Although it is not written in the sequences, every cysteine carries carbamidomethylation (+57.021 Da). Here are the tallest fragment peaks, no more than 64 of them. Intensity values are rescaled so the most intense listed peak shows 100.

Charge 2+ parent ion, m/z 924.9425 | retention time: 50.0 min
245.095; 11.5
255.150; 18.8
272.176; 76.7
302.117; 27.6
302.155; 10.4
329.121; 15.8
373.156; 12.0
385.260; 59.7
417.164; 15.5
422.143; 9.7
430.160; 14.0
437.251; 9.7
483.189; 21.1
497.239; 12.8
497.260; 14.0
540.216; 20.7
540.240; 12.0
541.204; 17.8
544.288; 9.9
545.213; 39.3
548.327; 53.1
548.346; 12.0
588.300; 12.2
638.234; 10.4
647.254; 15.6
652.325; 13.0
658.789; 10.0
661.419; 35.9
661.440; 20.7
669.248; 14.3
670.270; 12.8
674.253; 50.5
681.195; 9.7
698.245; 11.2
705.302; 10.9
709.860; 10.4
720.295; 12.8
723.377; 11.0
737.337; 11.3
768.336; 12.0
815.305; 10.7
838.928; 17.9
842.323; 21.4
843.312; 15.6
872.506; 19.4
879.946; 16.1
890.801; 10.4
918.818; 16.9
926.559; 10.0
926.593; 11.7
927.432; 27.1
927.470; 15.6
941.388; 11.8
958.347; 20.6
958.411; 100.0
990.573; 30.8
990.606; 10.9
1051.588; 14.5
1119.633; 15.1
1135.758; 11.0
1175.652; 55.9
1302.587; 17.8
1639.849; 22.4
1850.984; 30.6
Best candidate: [Acetyl]-MQNEEGQVTELYIPR
Reliability: 0.99
Theoretical neutral mass: 1847.8724 Da
Bond coverage: 9 of 14
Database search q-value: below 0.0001
Organism: Arabidopsis thaliana
Order not shown by the fragments: M1-Q2, N3-E4, G6-Q7, T9-E10, P14-R15
Peak annotations:
mz,ion
255.150,y2-NH3+
272.176,y2+
302.117,b2+
385.260,y3+
430.160,internal-NEEG
437.251,y7-H2O++
545.213,b4+
548.327,y4+
661.419,y5+
674.253,b5+
842.323,b7-NH3+
941.388,b8-NH3+
958.411,b8+
990.573,y8+
1175.652,y10+

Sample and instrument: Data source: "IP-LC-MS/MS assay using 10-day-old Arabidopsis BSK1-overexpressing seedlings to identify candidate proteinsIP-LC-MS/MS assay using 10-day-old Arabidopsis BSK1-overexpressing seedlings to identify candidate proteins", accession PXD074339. The sample is from Arabidopsis thaliana. Recorded for this sample: material: seedlings; time: 10 days; extract: anti-GFP immunoprecipitation. Peptides were produced with trypsin as the protease. How were the spectra acquired? On timsTOF Pro, using CID.